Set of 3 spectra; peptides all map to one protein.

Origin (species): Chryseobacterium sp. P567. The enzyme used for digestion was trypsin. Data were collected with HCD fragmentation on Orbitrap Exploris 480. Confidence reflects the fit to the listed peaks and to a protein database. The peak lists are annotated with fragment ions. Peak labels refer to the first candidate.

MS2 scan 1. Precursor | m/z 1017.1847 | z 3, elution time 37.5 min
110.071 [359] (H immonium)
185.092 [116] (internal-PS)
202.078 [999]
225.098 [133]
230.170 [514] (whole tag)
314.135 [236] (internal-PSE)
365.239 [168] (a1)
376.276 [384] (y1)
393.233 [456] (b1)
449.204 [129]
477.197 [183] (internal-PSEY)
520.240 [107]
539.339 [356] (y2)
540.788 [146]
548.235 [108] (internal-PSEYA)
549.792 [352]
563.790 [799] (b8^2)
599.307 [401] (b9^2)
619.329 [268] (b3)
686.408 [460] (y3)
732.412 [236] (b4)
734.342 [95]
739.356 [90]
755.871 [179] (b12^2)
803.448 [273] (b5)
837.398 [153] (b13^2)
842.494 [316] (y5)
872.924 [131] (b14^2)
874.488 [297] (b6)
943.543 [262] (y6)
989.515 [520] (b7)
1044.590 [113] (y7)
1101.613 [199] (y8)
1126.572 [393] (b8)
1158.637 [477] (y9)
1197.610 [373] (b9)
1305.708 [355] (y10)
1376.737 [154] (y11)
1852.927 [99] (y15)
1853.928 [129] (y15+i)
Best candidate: [+229.1629]-YPEIAAN[+0.9840]HAPSEYAFGGTTGVFYK[+229.1629]
Posterior probability: 0.99

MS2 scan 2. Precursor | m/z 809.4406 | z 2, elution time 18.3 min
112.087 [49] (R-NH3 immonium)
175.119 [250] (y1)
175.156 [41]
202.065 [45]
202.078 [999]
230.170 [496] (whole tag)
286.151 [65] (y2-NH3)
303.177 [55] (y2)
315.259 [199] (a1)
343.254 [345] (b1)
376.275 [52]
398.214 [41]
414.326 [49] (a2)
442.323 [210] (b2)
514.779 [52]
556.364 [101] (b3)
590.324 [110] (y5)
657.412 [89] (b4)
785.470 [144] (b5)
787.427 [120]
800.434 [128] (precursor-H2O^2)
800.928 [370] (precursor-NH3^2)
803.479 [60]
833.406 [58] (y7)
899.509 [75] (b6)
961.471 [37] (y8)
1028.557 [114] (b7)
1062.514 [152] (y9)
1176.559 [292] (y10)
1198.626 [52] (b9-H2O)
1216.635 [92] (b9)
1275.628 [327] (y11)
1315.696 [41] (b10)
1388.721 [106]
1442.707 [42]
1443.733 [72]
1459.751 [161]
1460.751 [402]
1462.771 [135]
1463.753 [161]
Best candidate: [+229.1629]-LVNTQNETSVQR
Posterior probability: 0.99

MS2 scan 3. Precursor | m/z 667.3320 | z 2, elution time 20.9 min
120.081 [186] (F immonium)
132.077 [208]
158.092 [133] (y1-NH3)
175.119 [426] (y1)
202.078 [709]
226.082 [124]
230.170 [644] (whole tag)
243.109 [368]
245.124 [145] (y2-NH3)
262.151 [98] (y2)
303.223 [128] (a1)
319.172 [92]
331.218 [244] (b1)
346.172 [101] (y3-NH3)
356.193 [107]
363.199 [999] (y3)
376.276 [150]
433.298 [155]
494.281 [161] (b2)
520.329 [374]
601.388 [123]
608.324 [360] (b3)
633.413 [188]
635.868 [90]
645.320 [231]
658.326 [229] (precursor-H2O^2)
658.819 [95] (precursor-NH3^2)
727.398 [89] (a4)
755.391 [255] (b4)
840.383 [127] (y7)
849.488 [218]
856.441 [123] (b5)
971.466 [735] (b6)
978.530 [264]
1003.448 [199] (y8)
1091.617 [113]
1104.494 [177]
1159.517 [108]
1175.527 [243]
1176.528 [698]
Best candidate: [+229.1629]-TYNFTDTSR
Posterior probability: 0.99

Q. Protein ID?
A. Carboxypeptidase regulatory-like domain-containing protein (EU348_17620, A0A411DRC8, Chryseobacterium indologenes).

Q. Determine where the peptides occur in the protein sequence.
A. YPEIAANHAPSEYAFGGTTGVFYK (196-219), TYNFTDTSR (476-484), LVNTQNETSVQR (683-694).

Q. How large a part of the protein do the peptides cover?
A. The covered part amounts to 45 of 958 residues (5%).